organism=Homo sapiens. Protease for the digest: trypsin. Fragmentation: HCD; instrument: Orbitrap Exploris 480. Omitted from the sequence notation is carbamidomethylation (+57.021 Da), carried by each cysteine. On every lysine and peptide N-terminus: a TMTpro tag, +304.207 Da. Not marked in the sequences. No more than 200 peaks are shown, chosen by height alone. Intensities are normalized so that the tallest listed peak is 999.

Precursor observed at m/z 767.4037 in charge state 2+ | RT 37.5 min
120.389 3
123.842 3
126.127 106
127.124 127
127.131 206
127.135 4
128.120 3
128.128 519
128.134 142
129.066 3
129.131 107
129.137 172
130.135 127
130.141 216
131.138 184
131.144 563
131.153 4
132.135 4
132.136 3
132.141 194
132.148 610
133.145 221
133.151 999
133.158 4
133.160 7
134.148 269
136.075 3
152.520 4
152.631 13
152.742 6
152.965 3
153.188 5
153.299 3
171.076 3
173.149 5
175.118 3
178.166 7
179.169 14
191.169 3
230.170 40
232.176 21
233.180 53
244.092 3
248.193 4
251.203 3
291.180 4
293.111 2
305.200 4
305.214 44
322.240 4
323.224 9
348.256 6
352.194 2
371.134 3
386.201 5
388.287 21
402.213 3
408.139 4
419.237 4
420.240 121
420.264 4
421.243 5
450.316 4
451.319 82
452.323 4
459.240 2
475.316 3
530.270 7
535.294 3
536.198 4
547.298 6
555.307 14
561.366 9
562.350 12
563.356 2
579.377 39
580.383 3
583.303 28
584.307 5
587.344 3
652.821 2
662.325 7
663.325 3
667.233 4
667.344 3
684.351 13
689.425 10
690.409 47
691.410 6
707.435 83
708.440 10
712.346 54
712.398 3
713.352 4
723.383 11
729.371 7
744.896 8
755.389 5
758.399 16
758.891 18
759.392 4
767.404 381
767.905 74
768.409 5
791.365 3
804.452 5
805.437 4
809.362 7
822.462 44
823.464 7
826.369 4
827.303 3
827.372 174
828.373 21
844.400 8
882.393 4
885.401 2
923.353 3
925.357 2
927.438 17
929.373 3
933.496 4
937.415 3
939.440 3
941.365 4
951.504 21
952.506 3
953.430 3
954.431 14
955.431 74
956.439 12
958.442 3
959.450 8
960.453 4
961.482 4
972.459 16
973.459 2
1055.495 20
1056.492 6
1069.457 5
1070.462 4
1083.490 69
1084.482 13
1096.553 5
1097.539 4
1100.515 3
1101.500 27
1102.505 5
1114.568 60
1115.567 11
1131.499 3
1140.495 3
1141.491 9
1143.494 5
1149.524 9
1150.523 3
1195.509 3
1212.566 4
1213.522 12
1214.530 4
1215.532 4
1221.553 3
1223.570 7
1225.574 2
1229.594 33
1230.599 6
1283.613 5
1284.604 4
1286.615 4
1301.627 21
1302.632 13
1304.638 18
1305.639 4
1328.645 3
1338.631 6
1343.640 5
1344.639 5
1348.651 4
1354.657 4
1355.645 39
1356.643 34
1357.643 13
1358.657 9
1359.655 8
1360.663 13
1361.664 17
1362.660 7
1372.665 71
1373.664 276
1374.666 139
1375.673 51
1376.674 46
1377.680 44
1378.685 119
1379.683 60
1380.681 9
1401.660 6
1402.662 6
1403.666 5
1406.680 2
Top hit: DYEDQQK 0.99
Modifications: only the fixed ones
Error: -2.6 ppm
Cleavages seen: 6 of 6
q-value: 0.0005
Observed mass: 1532.793 Da
Explained peaks:
y(1)+: 451.319
y(2)+: 579.377
y(3)+: 707.435
y(4)+: 822.462
y(5)+: 951.504
y(6)+: 1114.568
b(1)+: 420.240
b(2)+: 583.303
b(3)+: 712.346
b(4)+: 827.372
b(5)+: 955.431
b(6)+: 1083.490
y(2)-H2O+: 561.366
y(2)-NH3+: 562.350
y(3)-H2O+: 689.425
y(3)-NH3+: 690.409
y(4)-H2O+: 804.452
y(4)-NH3+: 805.437
y(5)-H2O+: 933.496
y(6)-H2O+: 1096.553
y(6)-NH3+: 1097.539
b(4)-H2O+: 809.362
b(5)-H2O+: 937.415
a(2)+: 555.307
a(3)+: 684.351
a(5)+: 927.438
a(6)+: 1055.495
precursor-H2O++: 758.399
precursor-NH3++: 758.891
precursor++: 767.404
internal-DQ: 244.092
internal-YE: 293.111
internal-YED: 408.139
internal-YEDQ: 536.198
imm(Y): 136.075
tag ion: 305.214
reporter ion: 126.127
reporter ion: 127.124
reporter ion: 127.131
reporter ion: 127.135
reporter ion: 128.128
reporter ion: 128.134
reporter ion: 129.131
reporter ion: 129.137
reporter ion: 130.135
reporter ion: 130.141
reporter ion: 131.138
reporter ion: 131.144
reporter ion: 132.135
reporter ion: 132.136
reporter ion: 132.141
reporter ion: 132.148
reporter ion: 133.145
reporter ion: 133.151
reporter ion: 133.158
reporter ion: 134.148
b(1)+ iso1: 421.243
y(1)+ iso1: 452.323
y(2)-NH3+ iso1: 563.356
y(2)+ iso1: 580.383
b(2)+ iso1: 584.307
y(3)-NH3+ iso1: 691.410
y(3)+ iso1: 708.440
b(3)+ iso1: 713.352
precursor-NH3++ iso1: 759.392
precursor++ iso1: 767.905
precursor++ iso2: 768.409
y(4)+ iso1: 823.464
b(4)+ iso1: 828.373
y(5)+ iso1: 952.506
b(5)+ iso1: 956.439
a(6)+ iso1: 1056.492
y(6)+ iso1: 1115.567